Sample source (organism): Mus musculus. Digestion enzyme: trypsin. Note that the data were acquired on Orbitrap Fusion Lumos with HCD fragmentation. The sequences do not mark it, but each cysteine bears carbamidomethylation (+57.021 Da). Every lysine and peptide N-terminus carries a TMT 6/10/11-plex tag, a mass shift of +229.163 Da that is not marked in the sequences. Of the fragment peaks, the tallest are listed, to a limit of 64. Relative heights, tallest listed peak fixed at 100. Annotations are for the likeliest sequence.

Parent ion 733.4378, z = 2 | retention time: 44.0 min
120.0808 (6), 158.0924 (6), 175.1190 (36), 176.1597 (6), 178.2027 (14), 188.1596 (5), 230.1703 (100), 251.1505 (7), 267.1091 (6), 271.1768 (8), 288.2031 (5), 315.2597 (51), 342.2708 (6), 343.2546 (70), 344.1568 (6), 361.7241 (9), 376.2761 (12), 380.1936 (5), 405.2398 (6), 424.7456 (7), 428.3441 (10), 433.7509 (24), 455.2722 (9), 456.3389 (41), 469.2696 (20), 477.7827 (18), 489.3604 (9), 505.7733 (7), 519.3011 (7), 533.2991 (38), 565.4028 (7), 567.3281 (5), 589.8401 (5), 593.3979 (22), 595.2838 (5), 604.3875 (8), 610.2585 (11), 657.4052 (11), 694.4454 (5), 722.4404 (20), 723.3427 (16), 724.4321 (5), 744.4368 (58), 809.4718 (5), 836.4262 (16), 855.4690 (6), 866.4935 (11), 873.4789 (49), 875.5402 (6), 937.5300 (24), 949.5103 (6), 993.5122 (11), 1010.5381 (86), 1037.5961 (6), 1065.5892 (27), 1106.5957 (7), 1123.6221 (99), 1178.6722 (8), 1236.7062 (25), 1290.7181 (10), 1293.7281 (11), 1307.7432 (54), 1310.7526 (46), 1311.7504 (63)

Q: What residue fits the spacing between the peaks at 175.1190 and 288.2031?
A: Gap 113.0841: leucine or isoleucine (L/I), residue mass 113.0841.

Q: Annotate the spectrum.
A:
y1	175.1190
y2	288.2031
y6	657.4052
y7	744.4368
y8	873.4789
y9	1010.5381
y9 2+	505.7733
y10	1123.6221
b1	343.2546
b2	456.3389
b3	593.3979
b4	722.4404
b5	809.4718
b5 2+	405.2398
b6	866.4935
b6 2+	433.7509
b7	937.5300
b7 2+	469.2696
b8	1065.5892
b8 2+	533.2991
b9	1178.6722
b9 2+	589.8401
y1-NH3	158.0924
y2-NH3	271.1768
y8-H2O	855.4690
y9-NH3	993.5122
y10-NH3	1106.5957
b6-H2O 2+	424.7456
a1	315.2597
a2	428.3441
a3	565.4028
a4	694.4454
a8	1037.5961
precursor-H2O 2+	724.4321
internal IH	251.1505
internal HE	267.1091
internal SGAQ	344.1568
internal IHE	380.1936
whole tag	230.1703

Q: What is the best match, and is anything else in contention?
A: IIHESGAQILR
Conf.: very high, 99%

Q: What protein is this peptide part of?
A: Aspartate dehydrogenase domain-containing protein (Aspdh, Q9DCQ2), residues 83 to 93.

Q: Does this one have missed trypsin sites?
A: No site was missed.

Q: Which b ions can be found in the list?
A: b1, b2, b3, b4, b5, b6, b7, b8 and b9.